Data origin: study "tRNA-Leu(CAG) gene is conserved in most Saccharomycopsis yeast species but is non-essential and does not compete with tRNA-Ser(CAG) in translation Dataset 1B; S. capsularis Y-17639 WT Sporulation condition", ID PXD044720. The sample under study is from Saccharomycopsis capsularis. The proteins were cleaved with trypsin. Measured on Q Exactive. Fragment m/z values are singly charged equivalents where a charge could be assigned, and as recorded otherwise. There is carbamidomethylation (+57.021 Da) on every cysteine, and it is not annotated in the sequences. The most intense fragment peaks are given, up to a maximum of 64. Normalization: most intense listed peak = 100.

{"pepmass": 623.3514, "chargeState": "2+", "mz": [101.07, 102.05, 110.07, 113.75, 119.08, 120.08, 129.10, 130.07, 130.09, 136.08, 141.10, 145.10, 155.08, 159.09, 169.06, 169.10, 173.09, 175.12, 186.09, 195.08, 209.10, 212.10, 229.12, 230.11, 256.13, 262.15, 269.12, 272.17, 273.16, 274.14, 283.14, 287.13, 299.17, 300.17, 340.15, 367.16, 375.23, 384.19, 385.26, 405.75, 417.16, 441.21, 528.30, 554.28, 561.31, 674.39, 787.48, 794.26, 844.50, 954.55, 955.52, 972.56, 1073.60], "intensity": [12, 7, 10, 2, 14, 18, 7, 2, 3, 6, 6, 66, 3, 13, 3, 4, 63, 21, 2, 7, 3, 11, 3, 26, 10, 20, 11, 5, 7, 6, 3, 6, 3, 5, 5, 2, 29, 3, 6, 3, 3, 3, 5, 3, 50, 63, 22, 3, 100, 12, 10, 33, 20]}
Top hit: TATQGLLWLSR - almost certain, 99%
Mods: none
Mass error: +0.4 ppm
Cleavages seen: 9 of 10
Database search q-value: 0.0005
Peak annotations: y7 at 844.50, a2 at 145.10, y5 at 674.39, b2 at 173.09, y4 at 561.31, y8 at 972.56, y3 at 375.23, int(TQ) at 230.11, y6 at 787.48, y1 at 175.12, y9 at 1073.60, y2 at 262.15, Imm-W at 159.09, y8-H2O at 954.55, Imm-Q at 101.07, int(TQ-H2O) at 212.10, int(TQG-H2O) at 269.12, y8-NH3 at 955.52, b3-H2O at 256.13, int(TQG) at 287.13, b3 at 274.14, y9-H2O²⁺ at 528.30, int(LW) at 300.17, int(LW-CO) at 272.17, b4-H2O at 384.19, b5-H2O at 441.21, int(QGL) at 299.17, b2-H2O at 155.08, int(QG) at 186.09